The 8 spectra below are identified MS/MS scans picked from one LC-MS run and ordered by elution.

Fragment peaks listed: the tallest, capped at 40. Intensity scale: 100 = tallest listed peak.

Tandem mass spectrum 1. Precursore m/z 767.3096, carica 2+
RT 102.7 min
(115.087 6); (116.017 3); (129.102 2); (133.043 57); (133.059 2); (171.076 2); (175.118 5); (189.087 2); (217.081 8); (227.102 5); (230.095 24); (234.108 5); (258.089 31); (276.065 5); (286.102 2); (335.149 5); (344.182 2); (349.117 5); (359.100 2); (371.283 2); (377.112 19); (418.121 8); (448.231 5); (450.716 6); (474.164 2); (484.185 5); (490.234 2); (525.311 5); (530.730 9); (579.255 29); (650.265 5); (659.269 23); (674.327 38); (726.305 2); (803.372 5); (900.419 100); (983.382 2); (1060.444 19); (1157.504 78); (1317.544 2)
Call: TDC[Carbamidomethyl]PC[Carbamidomethyl]PEPELC[Carbamidomethyl]R (prob. 99%)
Peak annotations: 900.419 = y7; 1157.504 = y9; 133.043 = immonium C(cam); 674.327 = y5; 258.089 = int. C[Carbamidomethyl]P; 579.255 = y9^2+; 230.095 = int. C[Carbamidomethyl]P-CO; 659.269 = y10^2+; 1060.444 = y8; 377.112 = b3; 530.730 = y8^2+; 418.121 = int. C[Carbamidomethyl]PC[Carbamidomethyl]; 217.081 = b2; 450.716 = y7^2+; 349.117 = a3; 276.065 = int. DC[Carbamidomethyl]; 803.372 = y6; 227.102 = int. PE; 175.118 = y1; 335.149 = y2; 448.231 = y3; 650.265 = y10-H2O^2+; 484.185 = int. PC[Carbamidomethyl]PE; 189.087 = a2; 474.164 = b4; 1317.544 = y10; 359.100 = b3-H2O

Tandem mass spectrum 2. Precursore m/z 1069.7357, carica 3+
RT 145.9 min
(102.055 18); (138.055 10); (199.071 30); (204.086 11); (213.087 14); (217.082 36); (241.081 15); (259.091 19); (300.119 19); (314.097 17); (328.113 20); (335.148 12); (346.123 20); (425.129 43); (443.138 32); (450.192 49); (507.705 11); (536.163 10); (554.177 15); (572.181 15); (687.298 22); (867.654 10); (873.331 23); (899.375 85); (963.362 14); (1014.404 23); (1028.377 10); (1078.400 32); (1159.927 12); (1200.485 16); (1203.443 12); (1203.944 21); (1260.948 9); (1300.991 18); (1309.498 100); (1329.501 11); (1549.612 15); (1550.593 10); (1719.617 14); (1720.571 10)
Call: QDSEEPDSYTEC[Carbamidomethyl]TDGYEWDPDSQHC[Carbamidomethyl]R at M+1 (prob. 90%)
Peak annotations: 1309.498 = y21^2+; 899.375 = y7; 450.192 = y7^2+; 217.082 = int. SE; 1078.400 = y17^2+; 443.138 = b4-NH3; 199.071 = int. SE-H2O; 1014.404 = y8; 687.298 = y5; 1203.944 = y19^2+ isotope; 328.113 = int. DPD; 346.123 = int. SEE; 259.091 = int. EE; 300.119 = int. PDS; 102.055 = immonium E; 1300.991 = y21-NH3^2+; 314.097 = b3-NH3; 1200.485 = y9; 572.181 = b5-NH3; 1549.612 = y12; 241.081 = int. EE-H2O; 963.362 = y15^2+; 213.087 = int. PD; 1159.927 = y18^2+; 1203.443 = y19^2+; 335.148 = y2; 507.705 = y8^2+; 1260.948 = y20^2+

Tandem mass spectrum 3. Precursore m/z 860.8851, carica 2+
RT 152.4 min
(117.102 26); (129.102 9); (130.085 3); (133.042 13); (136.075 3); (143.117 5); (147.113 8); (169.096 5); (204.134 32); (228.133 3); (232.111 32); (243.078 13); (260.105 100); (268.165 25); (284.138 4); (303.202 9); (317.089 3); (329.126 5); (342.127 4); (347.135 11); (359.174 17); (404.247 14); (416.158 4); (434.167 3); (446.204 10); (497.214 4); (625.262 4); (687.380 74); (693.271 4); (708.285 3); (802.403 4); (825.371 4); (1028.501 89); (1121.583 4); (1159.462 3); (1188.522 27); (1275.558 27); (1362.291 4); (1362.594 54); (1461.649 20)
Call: VC[Carbamidomethyl]VSSC[Carbamidomethyl]PEDPWTVGK (prob. 99%)
Peak annotations: 260.105 = b2; 1028.501 = y9; 687.380 = y6; 1362.594 = y12; 232.111 = a2; 204.134 = y2; 1275.558 = y11; 1188.522 = y10; 1461.649 = y13; 359.174 = b3; 404.247 = y4; 133.042 = immonium C(cam); 347.135 = int. C[Carbamidomethyl]VS; 446.204 = b4; 129.102 = y1-H2O; 303.202 = y3; 147.113 = y1; 329.126 = int. C[Carbamidomethyl]VS-H2O; 342.127 = int. PED; 802.403 = y7; 284.138 = int. PW; 625.262 = int. PEDPW; 693.271 = b6; 434.167 = int. C[Carbamidomethyl]VSS; 130.085 = y1-NH3

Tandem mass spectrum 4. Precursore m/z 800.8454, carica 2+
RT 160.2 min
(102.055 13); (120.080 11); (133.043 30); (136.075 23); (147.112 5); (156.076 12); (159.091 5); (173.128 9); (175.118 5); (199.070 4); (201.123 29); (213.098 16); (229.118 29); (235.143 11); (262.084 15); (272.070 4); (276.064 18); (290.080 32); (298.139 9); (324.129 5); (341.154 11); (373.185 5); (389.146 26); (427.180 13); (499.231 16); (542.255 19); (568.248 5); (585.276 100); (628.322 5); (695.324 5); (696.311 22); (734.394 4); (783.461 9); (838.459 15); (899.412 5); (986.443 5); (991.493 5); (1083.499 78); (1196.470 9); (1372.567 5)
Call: VEC[Carbamidomethyl]EPSWQPFQGH (prob. 99%)
Peak annotations: 585.276 = y5; 1083.499 = y9; 290.080 = int. EC[Carbamidomethyl]; 133.043 = immonium C(cam); 201.123 = a2; 229.118 = b2; 389.146 = b3; 696.311 = y6-NH3; 542.255 = y9^2+; 499.231 = int. PSWQ; 213.098 = y2; 262.084 = int. EC[Carbamidomethyl]-CO; 102.055 = immonium E; 156.076 = y1; 341.154 = y3; 120.080 = immonium F; 568.248 = y5-NH3; 373.185 = int. QPF; 899.412 = y7; 159.091 = immonium W; 1372.567 = y11; 986.443 = y8; 324.129 = y3-NH3; 272.070 = int. EC[Carbamidomethyl]-H2O

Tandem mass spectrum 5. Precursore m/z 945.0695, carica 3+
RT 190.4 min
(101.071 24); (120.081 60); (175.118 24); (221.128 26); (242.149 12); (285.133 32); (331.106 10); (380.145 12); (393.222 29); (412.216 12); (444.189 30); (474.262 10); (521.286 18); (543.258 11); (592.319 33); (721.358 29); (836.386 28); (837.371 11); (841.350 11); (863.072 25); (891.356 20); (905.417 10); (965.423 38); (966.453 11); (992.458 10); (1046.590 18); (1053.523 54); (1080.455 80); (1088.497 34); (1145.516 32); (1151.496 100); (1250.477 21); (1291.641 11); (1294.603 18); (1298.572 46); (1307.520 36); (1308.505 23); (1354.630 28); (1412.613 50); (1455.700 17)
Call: FHTFAGDDC[Carbamidomethyl]QAGLNFADEDEAQAFR at M+1 (prob. 90%)
Peak annotations: 1151.496 = y10; 1080.455 = y9; 120.081 = immonium F; 1412.613 = y12; 1298.572 = y11; 965.423 = y8; 1307.520 = b12; 592.319 = y5; 285.133 = b2; 393.222 = y3; 721.358 = y6; 836.386 = y7; 101.071 = immonium Q; 175.118 = y1; 1250.477 = b11; 891.356 = b8; 521.286 = y4; 242.149 = int. AGL; 841.350 = b15^2+

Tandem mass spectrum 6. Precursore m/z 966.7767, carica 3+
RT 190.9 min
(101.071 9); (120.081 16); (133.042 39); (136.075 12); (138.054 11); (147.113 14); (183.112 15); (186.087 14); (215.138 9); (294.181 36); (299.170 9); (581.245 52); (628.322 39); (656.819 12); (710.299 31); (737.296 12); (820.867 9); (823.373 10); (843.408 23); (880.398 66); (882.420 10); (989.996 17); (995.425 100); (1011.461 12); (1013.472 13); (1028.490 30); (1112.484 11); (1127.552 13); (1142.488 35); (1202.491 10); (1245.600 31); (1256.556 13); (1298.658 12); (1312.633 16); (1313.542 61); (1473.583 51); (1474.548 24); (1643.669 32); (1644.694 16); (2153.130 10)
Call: VTLDQASQGQVQGLC[Carbamidomethyl]GNFN[Deamidated]GLEGDDFK (prob. 99%)
Peak annotations: 995.425 = y9; 880.398 = y8; 1313.542 = y12; 581.245 = y5; 1473.583 = y13; 628.322 = b6; 133.042 = immonium C(cam); 294.181 = y2; 1142.488 = y10; 1643.669 = y15; 710.299 = y6; 1028.490 = b10; 843.408 = b8; 120.081 = immonium F; 1312.633 = b13; 183.112 = b2-H2O; 147.113 = y1; 186.087 = int. QG; 1127.552 = b11; 1256.556 = y11; 737.296 = y13^2+; 1011.461 = b10-NH3; 823.373 = y7; 882.420 = b9-H2O; 101.071 = immonium Q; 299.170 = int. QGL; 215.138 = int. TL

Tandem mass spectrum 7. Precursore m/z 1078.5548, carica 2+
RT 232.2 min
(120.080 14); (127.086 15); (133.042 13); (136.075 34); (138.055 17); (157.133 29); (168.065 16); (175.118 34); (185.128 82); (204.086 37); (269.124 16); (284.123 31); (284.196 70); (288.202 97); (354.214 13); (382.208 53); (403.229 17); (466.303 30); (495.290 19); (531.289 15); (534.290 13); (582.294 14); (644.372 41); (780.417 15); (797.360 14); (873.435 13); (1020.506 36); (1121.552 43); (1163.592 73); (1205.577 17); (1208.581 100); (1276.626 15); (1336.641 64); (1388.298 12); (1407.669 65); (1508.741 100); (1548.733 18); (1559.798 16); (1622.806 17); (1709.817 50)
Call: ALVYSITAQSTFNDLQDLR at M+1 (prob. 90%)
Peak annotations: 1508.741 = y13; 1208.581 = y10; 288.202 = y2; 185.128 = b2; 284.196 = b3; 1407.669 = y12; 1336.641 = y11; 1121.552 = y9; 644.372 = y5; 1020.506 = y8; 175.118 = y1; 136.075 = immonium Y; 157.133 = a2; 403.229 = y3; 531.289 = y4; 120.080 = immonium F; 873.435 = y7; 534.290 = b5

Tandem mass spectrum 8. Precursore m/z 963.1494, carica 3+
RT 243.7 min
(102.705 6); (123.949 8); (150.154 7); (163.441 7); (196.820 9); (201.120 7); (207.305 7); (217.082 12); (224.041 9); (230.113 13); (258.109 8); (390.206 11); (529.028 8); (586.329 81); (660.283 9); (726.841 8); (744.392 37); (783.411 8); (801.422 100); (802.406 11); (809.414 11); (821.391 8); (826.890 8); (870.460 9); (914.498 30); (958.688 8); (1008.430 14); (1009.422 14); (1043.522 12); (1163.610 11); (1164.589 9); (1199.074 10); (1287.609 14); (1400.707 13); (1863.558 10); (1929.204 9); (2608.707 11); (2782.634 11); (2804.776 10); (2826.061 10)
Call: STQDEVAASAILTAQLDEELGGTPVQSR at M+1 (prob. 90%)
Peak annotations: 801.422 = y8; 586.329 = y5; 744.392 = y7; 914.498 = y9; 1287.609 = y12; 1400.707 = y13; 230.113 = int. TQ; 1163.610 = y23^2+; 390.206 = y3; 660.283 = b6; 783.411 = y8-H2O

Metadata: Organism of origin: Homo sapiens. The sample: fraction: 03. Note that fragmentation was by HCD.